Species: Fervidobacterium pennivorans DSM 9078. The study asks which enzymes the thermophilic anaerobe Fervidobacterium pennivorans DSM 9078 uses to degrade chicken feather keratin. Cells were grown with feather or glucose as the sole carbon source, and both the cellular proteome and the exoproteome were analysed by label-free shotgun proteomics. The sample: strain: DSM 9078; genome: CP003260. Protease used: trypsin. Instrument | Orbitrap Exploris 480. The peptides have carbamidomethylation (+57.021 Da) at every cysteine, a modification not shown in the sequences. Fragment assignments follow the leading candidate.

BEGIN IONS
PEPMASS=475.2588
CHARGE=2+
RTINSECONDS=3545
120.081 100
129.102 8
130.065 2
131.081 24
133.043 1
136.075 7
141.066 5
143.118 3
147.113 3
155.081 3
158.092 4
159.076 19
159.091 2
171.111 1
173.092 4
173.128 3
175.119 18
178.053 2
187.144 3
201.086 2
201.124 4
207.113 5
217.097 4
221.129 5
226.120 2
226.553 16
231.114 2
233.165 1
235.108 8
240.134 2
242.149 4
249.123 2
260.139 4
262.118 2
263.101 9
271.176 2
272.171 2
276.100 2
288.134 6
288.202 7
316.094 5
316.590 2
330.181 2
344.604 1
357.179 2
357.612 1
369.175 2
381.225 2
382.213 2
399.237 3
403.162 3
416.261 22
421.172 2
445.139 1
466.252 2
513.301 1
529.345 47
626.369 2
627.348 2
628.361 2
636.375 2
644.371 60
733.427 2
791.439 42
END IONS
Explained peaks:
y1	175.12
y2	288.20
y3	416.26
y4	529.35
y5	644.37
y6	791.44
b2	159.08
b4	421.17
y1-NH3	158.09
y2-NH3	271.18
y3-NH3	399.24
y5-NH3	627.35
b2-H2O	141.07
b3-H2O	288.13
b4-H2O	403.16
a2	131.08
parent-H2O++	466.25
internal TF-CO	221.13
internal TF-H2O	231.11
internal FD-CO	235.11
internal IQ	242.15
internal TF	249.12
internal FD	263.10
internal DIQ	357.18
immonium F	120.08
Shortlist:
- GTFDIQIR, secure, 99%
Precursor error: +0.2 ppm | Intensity explained: 78% | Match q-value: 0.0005 | Taxon: Fervidobacterium pennivorans | Neutral mass: 948.503 Da | Peptide ends: one end was not made by the enzyme